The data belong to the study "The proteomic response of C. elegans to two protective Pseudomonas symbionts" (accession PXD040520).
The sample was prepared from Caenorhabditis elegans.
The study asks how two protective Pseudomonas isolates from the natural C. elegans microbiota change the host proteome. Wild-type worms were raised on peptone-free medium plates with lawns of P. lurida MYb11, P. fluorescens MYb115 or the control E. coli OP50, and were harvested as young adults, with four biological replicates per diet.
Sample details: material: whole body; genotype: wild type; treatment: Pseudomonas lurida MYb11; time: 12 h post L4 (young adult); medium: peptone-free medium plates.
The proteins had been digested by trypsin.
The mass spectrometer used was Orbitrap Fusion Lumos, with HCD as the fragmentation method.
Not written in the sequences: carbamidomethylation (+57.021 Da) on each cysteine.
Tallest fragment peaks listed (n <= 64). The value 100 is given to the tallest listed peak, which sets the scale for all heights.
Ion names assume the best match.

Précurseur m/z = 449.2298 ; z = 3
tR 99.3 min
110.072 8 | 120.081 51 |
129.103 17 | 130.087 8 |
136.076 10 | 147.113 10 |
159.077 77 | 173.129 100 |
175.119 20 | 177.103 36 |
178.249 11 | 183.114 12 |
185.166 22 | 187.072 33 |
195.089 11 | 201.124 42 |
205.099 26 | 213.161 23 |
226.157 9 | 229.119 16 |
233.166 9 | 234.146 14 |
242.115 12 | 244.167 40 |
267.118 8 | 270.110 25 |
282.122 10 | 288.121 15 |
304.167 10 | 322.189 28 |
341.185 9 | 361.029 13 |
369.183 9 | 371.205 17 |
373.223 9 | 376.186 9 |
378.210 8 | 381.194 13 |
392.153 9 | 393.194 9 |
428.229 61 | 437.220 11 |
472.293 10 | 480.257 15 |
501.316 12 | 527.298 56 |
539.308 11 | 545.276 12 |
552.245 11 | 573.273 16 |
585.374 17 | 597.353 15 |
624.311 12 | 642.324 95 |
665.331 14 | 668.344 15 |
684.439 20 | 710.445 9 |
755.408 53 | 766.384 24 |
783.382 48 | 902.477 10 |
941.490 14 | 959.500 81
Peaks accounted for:
y1 +K: 147.113
y2 +S: 234.146
y3 +H: 371.205
y4 +G: 428.229
y5 +V: 527.298
y6 +D: 642.324
y7 +L: 755.408
y7^2: 378.210
y8 +F: 902.477
y9 +G: 959.500
y9^2: 480.257
b2 +DA: 187.072
b3 +T: 288.121
y1-18: 129.103
y1-17: 130.087
y3-18^2: 177.103
y6-18: 624.311
y9-18: 941.490
b3-18: 270.110
b4-18: 369.183
b6-18: 573.273
a2: 159.077
int TV-28: 173.129
int TV-18: 183.114
int GH: 195.089
int TV: 201.124
int GF: 205.099
int LD: 229.119
int GHS: 282.122
int VGF: 304.167
int FLD: 376.186
imm. H: 110.072
imm. F: 120.081
Peptide call: DATVGFLDVGHSK (0.99)
Elemental formula: C59H92N16O20
Matched intensity: 67%
Stretches of unproven order: D1-A2
Looks chimeric with: VLVLVPTR/2 at m/z 448.80, with y1 175.119, b2 213.161, y3 373.223, y4 472.293, y5 585.374, y6 684.439